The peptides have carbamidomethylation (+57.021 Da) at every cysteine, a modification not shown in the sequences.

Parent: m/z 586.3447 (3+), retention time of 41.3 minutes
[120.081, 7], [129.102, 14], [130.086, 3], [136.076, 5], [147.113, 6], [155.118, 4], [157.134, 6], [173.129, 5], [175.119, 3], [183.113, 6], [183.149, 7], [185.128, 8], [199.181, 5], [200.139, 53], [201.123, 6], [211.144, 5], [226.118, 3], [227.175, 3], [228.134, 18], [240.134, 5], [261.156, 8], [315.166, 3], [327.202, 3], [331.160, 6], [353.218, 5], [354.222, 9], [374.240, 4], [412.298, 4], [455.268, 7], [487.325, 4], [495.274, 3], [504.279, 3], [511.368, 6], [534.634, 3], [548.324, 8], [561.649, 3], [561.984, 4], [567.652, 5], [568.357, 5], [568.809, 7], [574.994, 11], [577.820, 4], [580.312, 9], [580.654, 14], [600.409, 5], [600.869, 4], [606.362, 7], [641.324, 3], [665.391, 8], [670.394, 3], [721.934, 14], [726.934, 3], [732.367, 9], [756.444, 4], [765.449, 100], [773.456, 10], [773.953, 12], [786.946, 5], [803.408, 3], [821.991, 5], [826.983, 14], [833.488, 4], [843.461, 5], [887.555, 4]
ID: NLSLENAKTSVLLLNK - confident
Modifications: none
Elemental formula: C77H137N21O25
Calculated monoisotopic mass: 1756.0094 Da
Precursor error: +1.6 ppm
Share of listed intensity explained: 53%
Bonds covered: 11 of 15
Precursor neutral mass: 1756.012 Da
Order not shown by the fragments: N6-K8, T9-V11
Peak identities: 129.102 = y1-H2O; 130.086 = y1-NH3; 147.113 = y1; 173.129 = internal LS-CO; 183.113 = internal LS-H2O; 199.181 = internal LL-CO; 200.139 = a2; 201.123 = internal LS; 227.175 = internal LL; 228.134 = b2; 261.156 = y2; 315.166 = b3; 374.240 = y3; 487.325 = y4; 600.409 = y5; 600.869 = y11(2+); 665.391 = y12(2+); 721.934 = y13(2+); 756.444 = y14-H2O(2+); 765.449 = y14(2+); 821.991 = y15(2+); 887.555 = y8

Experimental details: Conditions of this sample: run type: standard. Precursors were fragmented using HCD. Material: synthetic peptides.